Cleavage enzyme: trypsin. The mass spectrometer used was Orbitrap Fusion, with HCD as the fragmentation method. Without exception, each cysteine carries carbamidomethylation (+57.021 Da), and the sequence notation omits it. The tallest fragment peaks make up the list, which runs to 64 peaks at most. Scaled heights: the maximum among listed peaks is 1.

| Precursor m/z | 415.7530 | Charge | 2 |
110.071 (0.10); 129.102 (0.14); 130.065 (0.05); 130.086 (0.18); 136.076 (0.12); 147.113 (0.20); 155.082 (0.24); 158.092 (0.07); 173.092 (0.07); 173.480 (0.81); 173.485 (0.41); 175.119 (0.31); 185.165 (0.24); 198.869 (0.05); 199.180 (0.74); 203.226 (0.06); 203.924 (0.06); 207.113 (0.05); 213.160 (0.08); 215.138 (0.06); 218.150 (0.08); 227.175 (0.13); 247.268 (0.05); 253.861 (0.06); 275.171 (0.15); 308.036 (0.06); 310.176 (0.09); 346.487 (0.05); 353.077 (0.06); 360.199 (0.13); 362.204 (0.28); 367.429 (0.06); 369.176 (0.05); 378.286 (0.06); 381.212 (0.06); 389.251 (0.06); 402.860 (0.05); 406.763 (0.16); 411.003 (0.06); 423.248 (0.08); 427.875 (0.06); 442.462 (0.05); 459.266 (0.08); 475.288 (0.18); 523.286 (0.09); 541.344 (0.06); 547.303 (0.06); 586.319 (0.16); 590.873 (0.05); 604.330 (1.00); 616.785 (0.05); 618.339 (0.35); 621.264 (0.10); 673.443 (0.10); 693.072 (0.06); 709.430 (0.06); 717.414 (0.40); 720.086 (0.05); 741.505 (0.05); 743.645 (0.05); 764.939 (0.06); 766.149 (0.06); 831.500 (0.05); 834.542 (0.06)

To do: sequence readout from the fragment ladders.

From precursor m/z 415.7530 and charge 2+, the neutral mass comes to 829.491 Da.

Reading the y ions from the C-terminus, with water plus a proton (19.018) as the start:
y1 147.113: +128.095 = K
y2 218.150: +71.037 = A
y3 275.171: +57.021 = G
y4 362.204: +87.033 = S
y5 475.288: +113.084 = L/I
y6 604.330: +129.042 = E
y7 717.414: +113.084 = L/I
From the final y ion to the full peptide (MH+): 113.08 = L/I

Spectrum assigned to LLELSGAK (calc. 829.491 Da). Caveat: nothing in these steps tells L from I.

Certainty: almost certain
Matched peaks:
ion	m/z
y1-H2O+	129.102
y1-NH3+	130.086
y1+	147.113
y4-NH3++	173.092
a2+	199.180
y2+	218.150
b2+	227.175
y3+	275.171
y4+	362.204
y5+	475.288
y6-H2O+	586.319
y6+	604.330
y7+	717.414